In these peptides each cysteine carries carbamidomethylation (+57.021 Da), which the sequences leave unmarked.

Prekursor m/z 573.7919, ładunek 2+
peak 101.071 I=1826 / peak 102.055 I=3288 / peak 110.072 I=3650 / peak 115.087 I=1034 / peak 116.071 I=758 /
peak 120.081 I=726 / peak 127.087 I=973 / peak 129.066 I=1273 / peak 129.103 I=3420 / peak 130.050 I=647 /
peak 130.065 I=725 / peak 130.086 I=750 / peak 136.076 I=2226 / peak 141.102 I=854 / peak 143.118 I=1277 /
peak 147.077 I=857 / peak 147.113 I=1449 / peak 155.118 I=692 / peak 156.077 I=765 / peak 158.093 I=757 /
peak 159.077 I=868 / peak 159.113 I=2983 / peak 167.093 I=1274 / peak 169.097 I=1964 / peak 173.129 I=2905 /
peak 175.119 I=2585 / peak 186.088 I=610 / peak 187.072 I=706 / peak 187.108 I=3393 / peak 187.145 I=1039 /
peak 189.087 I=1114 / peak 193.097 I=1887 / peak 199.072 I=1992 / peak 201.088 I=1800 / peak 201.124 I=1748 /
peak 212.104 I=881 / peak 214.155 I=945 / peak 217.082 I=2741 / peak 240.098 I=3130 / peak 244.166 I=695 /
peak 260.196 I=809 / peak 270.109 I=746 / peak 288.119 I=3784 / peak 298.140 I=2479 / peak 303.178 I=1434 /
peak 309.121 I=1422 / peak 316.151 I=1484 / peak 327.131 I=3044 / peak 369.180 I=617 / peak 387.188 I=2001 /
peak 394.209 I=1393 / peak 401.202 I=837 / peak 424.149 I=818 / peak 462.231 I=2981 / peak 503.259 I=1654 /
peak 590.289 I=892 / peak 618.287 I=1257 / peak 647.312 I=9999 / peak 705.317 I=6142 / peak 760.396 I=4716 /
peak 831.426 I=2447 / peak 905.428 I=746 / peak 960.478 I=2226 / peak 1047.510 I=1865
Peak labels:
mz,ion
101.071,immonium Q
102.055,immonium E
130.050,y1-H2O
159.113,a2
169.097,b2-H2O
187.108,b2
270.109,internal SEA-H2O
288.119,internal SEA
298.140,b3-H2O
316.151,b3
369.180,b4-H2O
387.188,b4
401.202,internal SEAL
462.231,y4
590.289,y5
647.312,y6
760.396,y7
831.426,y8
960.478,y9
1047.510,y10
Peptide: VSEALGQGTRE
Reliability: very high
Share of listed intensity explained: 43% | Cleavages seen: 7 of 10 | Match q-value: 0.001 | Organism: Homo sapiens | Measured neutral mass: 1145.569 Da

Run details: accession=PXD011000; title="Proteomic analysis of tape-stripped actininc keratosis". The sample was sourced from Homo sapiens. Tape-stripped stratum corneum; RapiGest extraction with sonication and heating, TCEP reduction, iodoacetamide alkylation, trypsin digestion, Oasis HLB desalting; label-free LC-MS/MS on Q Exactive. Recorded for this sample: material: skin stratum corneum (tape strip); clinical group: normal skin. Digestion: trypsin. The spectra come from Q Exactive, and fragmentation was by HCD.